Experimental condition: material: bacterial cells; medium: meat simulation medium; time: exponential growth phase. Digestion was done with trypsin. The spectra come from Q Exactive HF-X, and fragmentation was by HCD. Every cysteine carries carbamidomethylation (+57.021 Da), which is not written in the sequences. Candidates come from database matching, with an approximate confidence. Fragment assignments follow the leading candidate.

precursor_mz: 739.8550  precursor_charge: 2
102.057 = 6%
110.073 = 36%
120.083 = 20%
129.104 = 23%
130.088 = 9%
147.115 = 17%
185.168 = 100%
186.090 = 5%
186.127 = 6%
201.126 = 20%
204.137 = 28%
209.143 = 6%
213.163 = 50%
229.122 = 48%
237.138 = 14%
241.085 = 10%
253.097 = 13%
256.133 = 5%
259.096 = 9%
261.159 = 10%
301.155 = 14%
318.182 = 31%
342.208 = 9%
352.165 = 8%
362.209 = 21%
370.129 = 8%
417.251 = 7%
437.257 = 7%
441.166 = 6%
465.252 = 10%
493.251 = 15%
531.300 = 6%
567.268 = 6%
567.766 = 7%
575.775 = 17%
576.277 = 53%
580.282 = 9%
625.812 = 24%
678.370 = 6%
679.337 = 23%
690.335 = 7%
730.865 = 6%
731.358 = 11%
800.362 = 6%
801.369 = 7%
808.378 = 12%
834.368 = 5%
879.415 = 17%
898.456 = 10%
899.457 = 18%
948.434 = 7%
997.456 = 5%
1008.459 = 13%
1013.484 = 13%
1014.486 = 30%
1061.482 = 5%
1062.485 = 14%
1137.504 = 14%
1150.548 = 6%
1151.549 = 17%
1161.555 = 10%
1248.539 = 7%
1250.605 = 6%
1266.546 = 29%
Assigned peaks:
147.115: y1 +K
261.159: y2 +N
362.209: y3 +T
493.251: y4 +M
679.337: y5 +W
808.378: y6 +E
879.415: y7 +A
1008.459: y8 +E
1137.504: y9 +E
1266.546: y10 +E
213.163: b2 +LV
342.208: b3 +E
129.104: y1-H2O
130.088: y1-NH3
1248.539: y10-H2O
185.168: a2
102.057: E immonium
ID: LVEEEAEWMTNK (prob. 99%)
Modifications: none | Error: +13.2 ppm | Matched intensity: 38% | Bond coverage: 10 of 11 | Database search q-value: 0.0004 | Protein match: Transcription-repair-coupling factor (mfd, A0AAW8R9C1) | Location: 321-332 | Species: Carnobacterium divergens | Observed mass: 1477.695 Da | Order not fixed by the main ion series: L1-V2